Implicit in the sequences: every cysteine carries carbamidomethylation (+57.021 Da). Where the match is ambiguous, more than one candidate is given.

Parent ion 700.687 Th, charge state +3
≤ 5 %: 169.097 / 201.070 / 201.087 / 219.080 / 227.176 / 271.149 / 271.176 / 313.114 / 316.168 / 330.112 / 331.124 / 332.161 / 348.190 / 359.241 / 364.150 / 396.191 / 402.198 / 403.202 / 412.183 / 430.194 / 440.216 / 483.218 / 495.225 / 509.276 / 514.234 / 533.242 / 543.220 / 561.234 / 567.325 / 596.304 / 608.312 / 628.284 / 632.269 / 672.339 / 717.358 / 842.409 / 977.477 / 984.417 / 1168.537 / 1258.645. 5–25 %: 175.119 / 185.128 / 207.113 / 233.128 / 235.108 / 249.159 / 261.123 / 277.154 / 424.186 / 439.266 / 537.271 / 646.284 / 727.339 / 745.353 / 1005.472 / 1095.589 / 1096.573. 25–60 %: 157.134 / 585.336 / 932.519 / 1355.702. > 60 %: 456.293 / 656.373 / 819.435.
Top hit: AIMSEGGVPYYLYAEPAIR (prob. 99%)
Modified residues: none
Molecular formula: C97H146N22O28S
Intensity explained: 93%
Species: Nitrososphaera viennensis
Measured neutral mass: 2099.039 Da
Fragment matches: {"y7": 819.435, "y6": 656.373, "y4": 456.293, "y8": 932.519, "y5": 585.336, "a2": 157.134, "y11": 1355.702, "b2": 185.128, "internal-PY": 261.123, "internal-PYY": 424.186, "b8": 745.353, "internal-PY-CO": 233.128, "y1": 175.119, "y9": 1095.589, "internal-YL-CO": 249.159, "b10": 1005.472, "y4-NH3": 439.266, "internal-YA-CO": 207.113, "internal-PYYL": 537.271, "internal-YA": 235.108, "internal-YL": 277.154, "b8-H2O": 727.339, "b7": 646.284, "b3": 316.168, "a8": 717.358, "b11": 1168.537, "internal-MS": 219.080, "internal-AE": 201.087, "y10": 1258.645, "y2-NH3": 271.176, "b4": 403.202, "y3": 359.241, "y5-H2O": 567.325, "internal-PA": 169.097, "internal-YAE": 364.150, "b9": 842.409, "a10": 977.477, "internal-IMS": 332.161, "internal-SEGG": 331.124, "b5-H2O": 514.234, "internal-YYL": 440.216, "internal-LYA": 348.190, "internal-MS-H2O": 201.070}

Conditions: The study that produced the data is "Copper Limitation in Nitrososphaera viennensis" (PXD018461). Sample species: Nitrososphaera viennensis EN76. Conditions of this sample: strain: EN76; material: cells; treatment: copper limitation (TETA chelator); time: 13 days; extract: TRIzol protein extract. Enzyme: trypsin. The peptides were measured on Q Exactive Plus. Charge deconvolution was applied to those fragments whose charge was readable.